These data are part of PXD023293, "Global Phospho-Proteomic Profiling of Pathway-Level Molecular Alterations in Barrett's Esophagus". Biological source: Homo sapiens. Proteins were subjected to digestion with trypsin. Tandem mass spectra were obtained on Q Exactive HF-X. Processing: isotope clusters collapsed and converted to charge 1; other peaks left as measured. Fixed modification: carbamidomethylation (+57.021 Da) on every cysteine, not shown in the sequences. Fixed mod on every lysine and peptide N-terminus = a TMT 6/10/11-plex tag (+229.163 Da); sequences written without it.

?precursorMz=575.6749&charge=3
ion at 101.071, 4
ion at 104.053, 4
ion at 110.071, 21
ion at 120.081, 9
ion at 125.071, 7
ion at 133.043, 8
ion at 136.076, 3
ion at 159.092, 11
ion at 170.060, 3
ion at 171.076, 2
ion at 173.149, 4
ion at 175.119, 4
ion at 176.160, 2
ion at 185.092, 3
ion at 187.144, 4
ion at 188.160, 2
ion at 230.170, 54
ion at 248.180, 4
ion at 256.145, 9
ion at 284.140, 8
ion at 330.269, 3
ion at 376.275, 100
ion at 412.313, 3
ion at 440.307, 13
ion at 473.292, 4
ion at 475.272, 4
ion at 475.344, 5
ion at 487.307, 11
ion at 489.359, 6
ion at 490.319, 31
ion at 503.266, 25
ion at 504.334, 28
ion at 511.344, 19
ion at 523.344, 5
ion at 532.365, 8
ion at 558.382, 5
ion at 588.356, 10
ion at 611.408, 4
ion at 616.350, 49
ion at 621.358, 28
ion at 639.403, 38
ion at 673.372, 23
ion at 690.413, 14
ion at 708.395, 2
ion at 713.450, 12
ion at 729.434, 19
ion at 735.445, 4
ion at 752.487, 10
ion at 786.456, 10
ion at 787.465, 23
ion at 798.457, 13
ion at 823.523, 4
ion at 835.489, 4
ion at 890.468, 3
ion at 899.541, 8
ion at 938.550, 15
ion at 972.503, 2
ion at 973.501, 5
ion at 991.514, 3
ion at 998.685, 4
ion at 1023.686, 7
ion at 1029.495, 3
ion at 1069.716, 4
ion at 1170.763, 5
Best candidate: PLAQLADPWQK - 99%
Formula: C75[13C]8H131N17[15N]2O20 | Theoretical neutral mass: 1724.0027 Da | Intensity explained: 46% | Backbone bonds with an ion: 9 of 10 | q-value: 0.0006 | Protein: Ribosomal protein S6 kinase alpha-3 (RPS6KA3, P51812) | Residues: 2-12 | Protein's organism: Homo sapiens | Measured neutral mass: 1724.003 Da
Annotation:
y(1)	376.275
y(2)	504.334
y(3)	690.413
y(4)	787.465
b(2)	440.307
b(3)	511.344
b(4)	639.403
b(5)	752.487
b(6)	823.523
b(7)	938.550
y(2)-NH3	487.307
a(2)	412.313
a(4)	611.408
imm(Q)	101.071
imm(W)	159.092
cleaved tag	230.170